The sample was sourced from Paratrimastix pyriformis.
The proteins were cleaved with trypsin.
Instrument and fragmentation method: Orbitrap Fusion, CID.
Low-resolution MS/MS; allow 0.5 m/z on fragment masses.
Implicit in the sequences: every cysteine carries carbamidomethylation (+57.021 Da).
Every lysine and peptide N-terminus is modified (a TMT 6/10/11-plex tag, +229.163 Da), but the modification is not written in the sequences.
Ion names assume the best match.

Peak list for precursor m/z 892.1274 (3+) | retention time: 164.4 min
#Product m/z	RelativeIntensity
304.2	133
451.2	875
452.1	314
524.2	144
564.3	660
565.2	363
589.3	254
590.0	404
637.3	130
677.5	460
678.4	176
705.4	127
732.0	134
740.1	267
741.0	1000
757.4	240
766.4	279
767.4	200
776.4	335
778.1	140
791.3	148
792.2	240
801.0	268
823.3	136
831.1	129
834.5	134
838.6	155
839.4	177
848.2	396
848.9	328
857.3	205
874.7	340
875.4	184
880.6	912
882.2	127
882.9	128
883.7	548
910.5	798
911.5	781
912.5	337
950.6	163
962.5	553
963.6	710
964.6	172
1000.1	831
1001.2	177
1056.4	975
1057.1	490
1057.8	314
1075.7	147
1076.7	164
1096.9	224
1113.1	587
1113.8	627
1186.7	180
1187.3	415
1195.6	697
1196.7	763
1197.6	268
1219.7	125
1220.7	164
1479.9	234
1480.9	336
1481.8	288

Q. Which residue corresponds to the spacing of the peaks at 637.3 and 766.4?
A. Measured gap 129.1 versus residue mass 129.0: a match to glutamate (E).

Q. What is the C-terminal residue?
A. Arginine, i.e. R.

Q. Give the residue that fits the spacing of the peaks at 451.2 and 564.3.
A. The peaks are 113.1 apart, matching leucine or isoleucine (L/I) with residue mass 113.1.

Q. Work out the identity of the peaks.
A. y2 +ER (304.2) | y3 +F (451.2) | y4 +L (564.3) | y5 +I (677.5) | y6 +V (776.4) | y8 +AD (962.5) | y9 +L (1075.7) | y11 +GS (1219.7) | y13 +PY (1479.9) | y15++ +ST (834.5) | y16++ +P (882.9) | b2 +YM (524.2) | b3 +L (637.3) | b4 +E (766.4) | b5 +G (823.3) | b6 +S (910.5) | b9 +PST (1195.6) | b12++ +PYG (757.4) | b14++ +SL (857.3) | b18++ (1056.4) | b14-H2O++ (848.2) | y14++ or b13-H2O++ (791.3) | y3 isotope (452.1) | y5 isotope (678.4)

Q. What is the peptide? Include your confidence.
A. YMLEGSPSTPYGSLADVILFER
Confidence: almost certain, 99%

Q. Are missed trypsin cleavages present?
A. No, none.